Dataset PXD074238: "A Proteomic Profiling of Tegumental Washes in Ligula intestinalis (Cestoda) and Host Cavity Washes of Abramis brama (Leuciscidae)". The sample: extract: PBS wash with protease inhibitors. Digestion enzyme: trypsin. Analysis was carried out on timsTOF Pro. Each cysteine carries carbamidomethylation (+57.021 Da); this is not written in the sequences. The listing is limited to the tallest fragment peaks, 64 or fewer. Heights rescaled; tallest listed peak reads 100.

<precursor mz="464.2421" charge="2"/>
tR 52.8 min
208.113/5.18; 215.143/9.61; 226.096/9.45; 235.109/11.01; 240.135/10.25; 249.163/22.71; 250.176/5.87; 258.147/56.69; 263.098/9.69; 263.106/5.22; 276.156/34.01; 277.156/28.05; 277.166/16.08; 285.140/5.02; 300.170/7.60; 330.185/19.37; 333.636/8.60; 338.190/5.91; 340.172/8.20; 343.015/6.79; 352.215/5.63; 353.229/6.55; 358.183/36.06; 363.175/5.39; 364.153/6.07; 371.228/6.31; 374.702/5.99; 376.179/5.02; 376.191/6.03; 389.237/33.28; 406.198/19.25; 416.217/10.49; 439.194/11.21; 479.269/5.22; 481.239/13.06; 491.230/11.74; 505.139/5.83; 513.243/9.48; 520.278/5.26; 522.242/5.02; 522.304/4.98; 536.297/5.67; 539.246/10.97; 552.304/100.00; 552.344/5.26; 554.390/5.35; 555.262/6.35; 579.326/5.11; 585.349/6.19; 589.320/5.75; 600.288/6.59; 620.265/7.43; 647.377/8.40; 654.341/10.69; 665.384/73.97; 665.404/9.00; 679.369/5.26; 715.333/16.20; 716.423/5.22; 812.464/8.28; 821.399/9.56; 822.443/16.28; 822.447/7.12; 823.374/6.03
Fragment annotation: 235.109 (a2), 249.163 (int LY-CO), 258.147 (y2-H2O), 263.106 (b2), 276.156 (y2), 277.156 (int LY), 358.183 (b3-H2O), 371.228 (y3-H2O), 376.191 (b3), 389.237 (y3), 406.198 (int YIE), 539.246 (b4), 552.304 (y4), 647.377 (y5-H2O), 665.384 (y5), 812.464 (y6)
Candidates, best first:
1. (fo)-SFLYIEK - 60%
2. (fo)-SFIYIEK - 20%
3. S(fo)FLYIEK - 10%
Precursor neutral mass: 926.470 Da